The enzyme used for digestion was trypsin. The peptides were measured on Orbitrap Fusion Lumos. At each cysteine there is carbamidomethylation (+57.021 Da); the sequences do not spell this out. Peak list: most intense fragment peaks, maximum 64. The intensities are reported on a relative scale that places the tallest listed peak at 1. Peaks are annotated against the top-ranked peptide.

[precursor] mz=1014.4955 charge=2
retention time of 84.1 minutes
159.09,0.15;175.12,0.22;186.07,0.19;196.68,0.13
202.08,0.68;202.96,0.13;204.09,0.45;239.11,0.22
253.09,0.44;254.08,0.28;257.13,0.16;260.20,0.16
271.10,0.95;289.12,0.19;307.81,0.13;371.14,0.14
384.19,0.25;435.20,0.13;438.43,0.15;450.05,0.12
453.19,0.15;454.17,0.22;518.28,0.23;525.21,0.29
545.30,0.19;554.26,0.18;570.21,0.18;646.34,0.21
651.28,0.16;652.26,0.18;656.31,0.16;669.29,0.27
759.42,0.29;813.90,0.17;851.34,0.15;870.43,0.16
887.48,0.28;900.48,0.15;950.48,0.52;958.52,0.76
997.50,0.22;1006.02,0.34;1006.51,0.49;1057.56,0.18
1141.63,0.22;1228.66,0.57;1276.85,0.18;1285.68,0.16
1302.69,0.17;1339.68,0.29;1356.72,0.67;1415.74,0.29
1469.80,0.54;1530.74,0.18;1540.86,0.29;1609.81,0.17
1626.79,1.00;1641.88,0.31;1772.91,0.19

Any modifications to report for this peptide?
No modification to report.

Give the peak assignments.
260.20	y2 +LK
518.28	y4 +EE
646.34	y5 +Q
759.42	y6 +L
887.48	y7 +Q
958.52	y8 +A
1285.68	y11 +NNV
1626.79	y14 +PDE
813.90	y14++
870.43	y15++ +L
202.08	b2 +NS
289.12	b3 +S
271.10	b3-H2O
384.19	b4-H2O
570.21	PDENN internal

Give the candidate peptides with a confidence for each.
1. NSSLPDENNVAQLQEELK | 99%

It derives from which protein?
EVI5-like protein (EVI5L, Q96CN4), residues 492 to 509.

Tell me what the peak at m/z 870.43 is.
The ion observed at m/z 870.43 is y15++. It represents the last 15 residues (LPDENNVAQLQEELK), charge 2+.

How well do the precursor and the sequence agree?
Theory gives m/z 1014.4976; the error is then -2.1 ppm.